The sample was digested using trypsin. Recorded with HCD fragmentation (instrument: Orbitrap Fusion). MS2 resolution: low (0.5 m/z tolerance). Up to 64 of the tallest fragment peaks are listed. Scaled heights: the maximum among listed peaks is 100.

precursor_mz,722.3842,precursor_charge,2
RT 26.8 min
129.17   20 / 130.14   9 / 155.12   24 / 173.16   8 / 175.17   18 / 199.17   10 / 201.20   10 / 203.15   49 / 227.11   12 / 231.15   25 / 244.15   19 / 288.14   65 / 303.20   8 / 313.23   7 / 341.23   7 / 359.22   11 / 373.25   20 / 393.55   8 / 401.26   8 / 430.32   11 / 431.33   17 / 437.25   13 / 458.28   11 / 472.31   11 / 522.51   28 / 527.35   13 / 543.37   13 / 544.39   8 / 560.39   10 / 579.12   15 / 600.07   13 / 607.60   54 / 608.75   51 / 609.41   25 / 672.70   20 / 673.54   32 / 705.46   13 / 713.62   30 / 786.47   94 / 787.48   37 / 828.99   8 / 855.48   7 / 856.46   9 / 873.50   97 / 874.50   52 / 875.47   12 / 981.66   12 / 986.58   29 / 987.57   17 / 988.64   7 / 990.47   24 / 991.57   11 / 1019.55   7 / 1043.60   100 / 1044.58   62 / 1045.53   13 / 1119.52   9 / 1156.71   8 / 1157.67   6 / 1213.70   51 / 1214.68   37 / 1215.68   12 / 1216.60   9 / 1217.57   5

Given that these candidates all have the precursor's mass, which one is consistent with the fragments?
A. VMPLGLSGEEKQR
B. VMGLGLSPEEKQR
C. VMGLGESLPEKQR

B, that is, VMGLGLSPEEKQR. Matches (b and y ions) = 9 for A, 20 for B and 17 for C.

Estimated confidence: very high, 99%
Peak labels: y9 (1043.60), y7 (873.50), y6 (786.47), b3 (288.14), y9 isotope (1044.58), y11 2+ (607.60), y7 isotope (874.50), y11 (1213.70), a2 (203.15), y6 isotope (787.48), y11 isotope (1214.68), prec-H2O 2+ (713.62), y8 (986.58), y9 2+ (522.51), b2 (231.15), a4 (373.25), y1 (175.17), y8 isotope (987.57), y3 (431.33), y10 2+ (579.12), y4-NH3 or a6 (543.37), y7 2+ (437.25), a5 (430.32), b5 (458.28), y4 (560.39), y7-NH3 or a9 (856.46), b4 (401.26), y10 (1156.71), y2 (303.20), y7-H2O (855.48), y10 isotope (1157.67)